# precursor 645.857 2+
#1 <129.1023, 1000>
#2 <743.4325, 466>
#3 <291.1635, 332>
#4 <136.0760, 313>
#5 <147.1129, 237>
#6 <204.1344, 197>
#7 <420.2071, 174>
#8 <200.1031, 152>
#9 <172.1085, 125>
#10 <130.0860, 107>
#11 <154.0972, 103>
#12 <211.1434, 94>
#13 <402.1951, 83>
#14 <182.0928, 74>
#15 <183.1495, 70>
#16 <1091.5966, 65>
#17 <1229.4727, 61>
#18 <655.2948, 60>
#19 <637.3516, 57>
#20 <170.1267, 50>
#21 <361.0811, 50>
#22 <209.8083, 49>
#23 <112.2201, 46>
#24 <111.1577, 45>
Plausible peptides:
- QAGYKPIIESGK - confident
Modified residues: none | Formula: C58H95N15O18 | Share of listed intensity explained: 88% | Bond coverage: 6 of 11 | Protein match: Putative cysteine ligase BshC (bshC, P55342) | Position in protein: 268-279 | Neutral mass: 1289.699 Da
Labelled peaks:
#1 <129.1023, 1000> <y1-H2O>
#2 <743.4325, 466> <y7>
#3 <291.1635, 332> <y3>
#4 <136.0760, 313> <imm(Y)>
#5 <147.1129, 237> <y1>
#6 <204.1344, 197> <y2>
#7 <420.2071, 174> <y4>
#8 <200.1031, 152> <b2>
#9 <172.1085, 125> <a2>
#10 <130.0860, 107> <y1-NH3>
#11 <154.0972, 103> <?>
#12 <211.1434, 94> <internal-PI>
#13 <402.1951, 83> <y4-H2O>
#14 <182.0928, 74> <b2-H2O>
#15 <183.1495, 70> <internal-PI-CO>
#16 <1091.5966, 65> <y10>
#17 <1229.4727, 61> <?>
#18 <655.2948, 60> <?>
#19 <637.3516, 57> <prec-NH3++>
#20 <170.1267, 50> <?>
#21 <361.0811, 50> <?>
#22 <209.8083, 49> <?>
#23 <112.2201, 46> <?>
#24 <111.1577, 45> <?>

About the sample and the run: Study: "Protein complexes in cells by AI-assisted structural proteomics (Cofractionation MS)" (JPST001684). Source organism: Bacillus subtilis subsp. subtilis str. 168. Recorded for this sample: strain: 168. Cleaved with trypsin. The instrument was Q Exactive.